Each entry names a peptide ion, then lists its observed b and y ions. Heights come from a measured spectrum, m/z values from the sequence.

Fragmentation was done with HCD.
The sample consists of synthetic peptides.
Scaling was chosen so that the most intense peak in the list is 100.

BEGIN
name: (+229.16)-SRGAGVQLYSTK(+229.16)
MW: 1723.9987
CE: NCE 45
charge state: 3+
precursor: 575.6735
[237.155, 6] b2++, [265.666, 3] b3++, [317.202, 9] b1, [329.695, 24] b5++
[376.276, 63] y1, [379.230, 18] b6++, [420.755, 3] y5++, [443.259, 100] b7++
[473.303, 7] b2, [477.323, 42] y2, [499.801, 13] b8++, [530.325, 3] b3
[564.355, 88] y3, [581.333, 5] b9++, [601.362, 8] b4, [624.849, 2] b10++
[658.383, 20] b5, [727.419, 48] y4, [757.452, 34] b6, [840.503, 22] y5
[885.510, 44] b7, [968.561, 3] y6, [998.594, 9] b8, [1161.658, 3] b9
[1349.737, 2] b11
END

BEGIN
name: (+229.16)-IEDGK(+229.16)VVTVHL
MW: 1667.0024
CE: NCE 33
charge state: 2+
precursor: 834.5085
[269.161, 63] y2, [343.254, 15] b1, [368.229, 8] y3, [469.277, 11] y4
[472.297, 9] b2, [501.305, 2] b5++, [541.350, 2] y8++, [550.839, 9] b6++
[568.345, 5] y5, [587.324, 43] b3, [600.374, 26] b7++, [650.897, 64] b8++
[667.414, 3] y6, [700.432, 95] b9++, [768.961, 100] b10++, [1001.603, 7] b5
[1081.693, 20] y8, [1100.672, 7] b6, [1196.720, 3] y9, [1199.740, 11] b7
[1300.788, 14] b8, [1325.763, 7] y10, [1399.856, 14] b9
END

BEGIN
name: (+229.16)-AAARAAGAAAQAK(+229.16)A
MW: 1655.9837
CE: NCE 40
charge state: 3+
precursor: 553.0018
[300.195, 42] b4++, [301.207, 24] b1, [323.708, 2] y4++, [335.714, 4] b5++
[371.232, 7] b6++, [372.244, 26] b2, [399.743, 15] b7++, [435.261, 26] b8++
[443.282, 22] b3, [447.313, 81] y2, [470.780, 34] b9++, [506.298, 28] b10++
[518.350, 100] y3, [570.328, 76] b11++, [599.383, 6] b4, [605.846, 26] b12++
[607.862, 3] y11++, [643.381, 4] y12++, [646.409, 51] y4, [678.899, 14] y13++
[717.446, 45] y5, [788.483, 22] y6, [798.478, 3] b7, [859.520, 6] y7
[869.515, 5] b8, [916.541, 13] y8, [940.553, 11] b9, [987.578, 8] y9
[1011.590, 13] b10, [1058.616, 7] y10, [1139.648, 13] b11, [1210.685, 9] b12
END

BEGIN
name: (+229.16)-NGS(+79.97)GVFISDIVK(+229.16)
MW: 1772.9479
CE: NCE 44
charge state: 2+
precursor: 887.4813
[344.213, 41] b1, [376.276, 100] y1, [401.235, 23] b2, [475.344, 29] y2
[588.428, 28] y3, [703.455, 6] y4, [724.323, 4] b5, [790.487, 13] y5
[903.571, 5] y6
END

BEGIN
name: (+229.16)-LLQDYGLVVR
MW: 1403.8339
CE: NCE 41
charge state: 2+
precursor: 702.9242
[175.119, 69] y1, [274.187, 10] y2, [343.254, 64] b1, [373.256, 5] y3
[456.338, 28] b2, [486.340, 4] y4, [543.361, 13] y5, [584.397, 16] b3
[699.424, 65] b4, [706.425, 100] y6, [821.452, 11] y7, [862.487, 14] b5
[919.509, 70] b6, [949.510, 15] y8, [1032.593, 26] b7, [1062.594, 26] y9
[1131.661, 5] b8
END

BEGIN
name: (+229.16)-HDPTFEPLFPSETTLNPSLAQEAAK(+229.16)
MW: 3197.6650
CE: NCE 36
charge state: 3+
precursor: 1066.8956
[367.229, 12] b1, [376.276, 30] y1, [414.216, 3] b5++, [447.313, 32] y2
[478.737, 21] b6++, [482.256, 66] b2, [518.350, 34] y3, [527.264, 47] b7++
[572.332, 12] y9++, [583.806, 29] b8++, [647.393, 33] y4, [657.340, 15] b9++
[680.357, 12] b4, [775.451, 31] y5, [827.425, 19] b5, [846.488, 46] y6
[864.428, 2] b13++, [956.468, 79] b6, [959.572, 15] y7, [1046.604, 10] y8
[1053.520, 2] b7, [1143.657, 100] y9, [1166.604, 42] b8, [1257.700, 31] y10
[1313.673, 75] b9, [1370.784, 4] y11, [1471.832, 3] y12, [1626.800, 2] b12
END

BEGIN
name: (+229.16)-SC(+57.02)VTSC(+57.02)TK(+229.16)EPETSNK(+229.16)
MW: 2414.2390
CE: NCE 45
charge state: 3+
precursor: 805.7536
[317.202, 66] b1, [376.276, 45] y1, [477.233, 100] b2, [490.319, 27] y2
[576.301, 50] b3, [577.351, 30] y3, [677.349, 40] b4, [678.398, 46] y4
[691.862, 10] b8++, [756.384, 12] b9++, [764.381, 23] b5, [807.441, 25] y5
[869.431, 8] b11++, [904.494, 68] y6, [924.412, 23] b6, [1025.459, 17] b7
[1033.536, 13] y7
END

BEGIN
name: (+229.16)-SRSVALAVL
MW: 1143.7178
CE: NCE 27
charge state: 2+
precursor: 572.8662
[132.102, 2] y1, [231.170, 9] y2, [365.724, 2] b5++, [422.266, 6] b6++
[457.785, 35] b7++, [507.319, 100] b8++, [730.441, 1] b5, [843.525, 3] b6
[914.562, 11] b7, [1013.630, 2] b8
END

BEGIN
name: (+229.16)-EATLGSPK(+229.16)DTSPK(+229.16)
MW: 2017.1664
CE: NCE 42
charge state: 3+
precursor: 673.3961
[359.213, 73] b1, [376.276, 28] y1, [430.250, 43] b2, [473.328, 100] y2
[531.298, 49] b3, [560.361, 19] y3, [615.877, 25] y7++, [621.877, 4] b8++
[644.382, 22] b4, [659.393, 8] y8++, [661.408, 35] y4, [679.390, 23] b9++
[687.903, 8] y9++, [701.403, 24] b5, [729.914, 5] b10++, [744.445, 7] y10++
[773.430, 5] b11++, [776.435, 11] y5, [788.435, 22] b6, [794.969, 4] y11++
[830.488, 5] y12++, [885.488, 2] b7, [1230.746, 3] y7, [1374.799, 1] y9
END

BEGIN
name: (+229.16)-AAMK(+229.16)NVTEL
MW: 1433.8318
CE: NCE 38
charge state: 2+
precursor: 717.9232
[132.102, 2] y1, [301.207, 47] b1, [362.192, 3] y3, [372.244, 40] b2
[430.775, 27] b4++, [487.797, 100] b5++, [503.285, 24] b3, [537.331, 92] b6++
[587.855, 82] b7++, [652.376, 100] b8++, [860.543, 3] b4, [932.561, 12] y6
[974.586, 8] b5, [1063.602, 9] y7, [1134.639, 16] y8
END

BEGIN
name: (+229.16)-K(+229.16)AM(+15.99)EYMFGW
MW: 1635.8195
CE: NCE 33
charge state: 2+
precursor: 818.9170
[205.097, 30] y1, [262.119, 31] y2, [409.187, 11] y3, [467.775, 27] b4++
[540.228, 2] y4, [549.307, 67] b5++, [587.428, 11] b1, [614.827, 100] b6++
[658.465, 4] b2, [688.361, 47] b7++, [716.872, 34] b8++, [805.501, 2] b3
[934.543, 4] b4, [1097.607, 7] b5, [1228.647, 8] b6, [1375.715, 1] b7
END

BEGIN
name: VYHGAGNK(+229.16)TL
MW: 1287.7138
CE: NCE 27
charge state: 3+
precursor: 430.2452
[132.102, 20] y1, [233.150, 32] y2, [263.139, 2] b2, [350.164, 7] b7++
[400.198, 19] b3, [457.219, 4] b4, [513.798, 3] y8++, [528.257, 5] b5
[528.793, 100] b8++, [579.317, 26] b9++, [585.278, 7] b6, [590.407, 5] y3
[595.330, 3] y9++, [699.321, 8] b7
END

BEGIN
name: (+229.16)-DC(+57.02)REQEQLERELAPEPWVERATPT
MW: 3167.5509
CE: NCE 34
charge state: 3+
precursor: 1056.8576
[217.118, 19] y2, [318.166, 3] y3, [345.197, 14] b1, [505.228, 1] b2
[524.240, 2] b6++, [528.777, 3] y9++, [545.304, 10] y5, [588.269, 3] b7++
[641.825, 2] y11++, [661.329, 3] b3, [674.347, 2] y6, [677.344, 1] y12++
[709.333, 5] b9++, [787.383, 8] b10++, [790.372, 4] b4, [851.904, 8] b11++
[876.457, 12] y15++, [908.446, 9] b12++, [918.430, 2] b5, [943.965, 8] b13++
[992.491, 2] b14++, [997.521, 6] y17++, [1056.547, 100] y9, [1061.550, 9] y18++
[1190.101, 4] y20++, [1198.579, 3] b17++, [1248.113, 2] b18++, [1254.622, 3] y21++
[1282.643, 16] y11, [1312.634, 4] b19++, [1353.680, 5] y12, [1417.658, 3] b9
[1466.764, 4] y13, [1595.806, 2] y14
END

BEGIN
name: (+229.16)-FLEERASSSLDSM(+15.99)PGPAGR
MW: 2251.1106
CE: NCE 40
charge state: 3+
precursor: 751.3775
[175.119, 38] y1, [232.140, 9] y2, [277.656, 9] y6++, [303.178, 3] y3
[377.239, 35] b1, [400.230, 18] y4, [452.758, 18] b5++, [457.252, 20] y5
[488.277, 3] b6++, [490.323, 29] b2, [531.793, 3] b7++, [554.305, 85] y6
[575.309, 5] b8++, [618.825, 15] b9++, [619.365, 55] b3, [675.367, 15] b10++
[701.340, 3] y7, [732.880, 100] b11++, [748.408, 25] b4, [776.396, 40] b12++
[788.372, 8] y8, [849.914, 6] b13++, [903.399, 3] y9, [1016.483, 51] y10
[1039.507, 14] b18++, [1149.610, 3] b8, [1236.642, 6] b9, [1464.753, 5] b11
[1551.785, 2] b12
END